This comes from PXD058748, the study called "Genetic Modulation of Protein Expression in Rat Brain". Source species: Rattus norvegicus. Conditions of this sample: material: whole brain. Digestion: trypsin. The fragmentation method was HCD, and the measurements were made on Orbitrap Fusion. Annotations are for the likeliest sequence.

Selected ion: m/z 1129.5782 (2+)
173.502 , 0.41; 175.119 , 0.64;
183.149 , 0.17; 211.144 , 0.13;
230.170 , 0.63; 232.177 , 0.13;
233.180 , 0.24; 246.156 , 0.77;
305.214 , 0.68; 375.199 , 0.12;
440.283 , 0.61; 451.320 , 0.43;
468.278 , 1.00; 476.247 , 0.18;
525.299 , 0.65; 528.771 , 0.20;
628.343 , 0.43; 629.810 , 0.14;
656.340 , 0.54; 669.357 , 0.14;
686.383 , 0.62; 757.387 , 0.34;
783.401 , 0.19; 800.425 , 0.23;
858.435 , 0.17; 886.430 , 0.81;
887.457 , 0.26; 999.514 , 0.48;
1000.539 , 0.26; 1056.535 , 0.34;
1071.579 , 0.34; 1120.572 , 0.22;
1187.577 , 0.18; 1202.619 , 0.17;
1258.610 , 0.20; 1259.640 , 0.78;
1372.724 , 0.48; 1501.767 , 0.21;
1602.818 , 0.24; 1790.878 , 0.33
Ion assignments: 175.119 = y1; 246.156 = y2; 375.199 = y3; 476.247 = y4; 686.383 = y6; 800.425 = y7; 887.457 = y8; 1000.539 = y9; 1071.579 = y10; 1202.619 = y11; 1259.640 = y12; 1372.724 = y13; 1501.767 = y14; 1602.818 = y15; 1790.878 = y17; 468.278 = b1; 525.299 = b2; 656.340 = b3; 757.387 = b4; 886.430 = b5; 999.514 = b6; 1056.535 = b7; 1187.577 = b8; 1258.610 = b9; 669.357 = y6-NH3; 783.401 = y7-NH3; 858.435 = y16-H2O++; 440.283 = a1; 628.343 = a3; 1120.572 = precursor-H2O++; 183.149 = int PL-CO; 211.144 = int PL; 305.214 = whole tag
Assignment: (+304.21)-YGMTEIGMALSNPLTEAR
Match probability: 99%
Modified residues: a TMTpro tag on the N-terminus
Calculated mass: 2257.1407 Da
Intensity explained: 86%
Bonds covered: 16 of 17
Protein match: Acyl-CoA synthetase family member 3 (Acsf3, D3ZUX7)
Location: 438-455